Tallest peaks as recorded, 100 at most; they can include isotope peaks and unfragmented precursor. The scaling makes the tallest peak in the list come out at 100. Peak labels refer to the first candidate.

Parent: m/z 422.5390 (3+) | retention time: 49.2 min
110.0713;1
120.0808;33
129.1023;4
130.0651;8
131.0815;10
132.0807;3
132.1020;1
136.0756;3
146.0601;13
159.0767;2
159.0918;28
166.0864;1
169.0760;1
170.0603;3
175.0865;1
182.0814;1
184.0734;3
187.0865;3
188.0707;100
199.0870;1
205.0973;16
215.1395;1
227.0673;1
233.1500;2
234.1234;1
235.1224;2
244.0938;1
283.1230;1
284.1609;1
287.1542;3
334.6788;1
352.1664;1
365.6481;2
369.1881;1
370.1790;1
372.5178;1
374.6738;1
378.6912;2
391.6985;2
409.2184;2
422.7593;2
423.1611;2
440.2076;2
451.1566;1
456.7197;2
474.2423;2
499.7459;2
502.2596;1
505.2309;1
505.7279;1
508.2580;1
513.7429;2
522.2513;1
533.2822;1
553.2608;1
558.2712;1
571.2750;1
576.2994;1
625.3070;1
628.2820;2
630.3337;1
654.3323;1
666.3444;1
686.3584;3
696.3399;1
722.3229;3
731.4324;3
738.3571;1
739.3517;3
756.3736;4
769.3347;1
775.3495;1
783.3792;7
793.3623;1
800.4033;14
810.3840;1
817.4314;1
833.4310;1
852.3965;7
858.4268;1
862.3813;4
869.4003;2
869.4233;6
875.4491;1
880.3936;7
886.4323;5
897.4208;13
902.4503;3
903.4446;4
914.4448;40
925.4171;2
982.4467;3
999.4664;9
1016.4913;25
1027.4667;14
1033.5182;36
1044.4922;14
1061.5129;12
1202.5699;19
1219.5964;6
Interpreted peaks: {"205.0973": "y1", "352.1664": "y2", "159.0767": "b2", "686.3584": "b6", "800.4033": "b7", "914.4448": "b8", "1061.5129": "b9", "187.0865": "y1-18", "334.6788": "b6-18(2+)", "783.3792": "b7-17", "391.6985": "b7-18(2+)", "897.4208": "b8-17", "1044.4922": "b9-17", "522.2513": "b9-18(2+)", "131.0815": "a2", "1033.5182": "a9", "120.0808": "imm. F", "159.0918": "imm. W"}
Likeliest peptide: SAKRNENNFW
Chance of being right: 99%
Alternative assignments: -
Modified residues: none | Elemental formula: C55H80N18O17 | Explained intensity: 41% | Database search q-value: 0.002 | Protein match: Proline-rich nuclear receptor coactivator 1 (PNRC1, Q12796) | Taxon: Homo sapiens | Residues whose order the peaks leave open: S1-A2, K3-E6

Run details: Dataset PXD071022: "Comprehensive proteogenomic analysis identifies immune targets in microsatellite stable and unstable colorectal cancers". The specimen is from Homo sapiens. Which protease was used? None; the peptides were measured undigested. Acquisition was done on Orbitrap Ascend.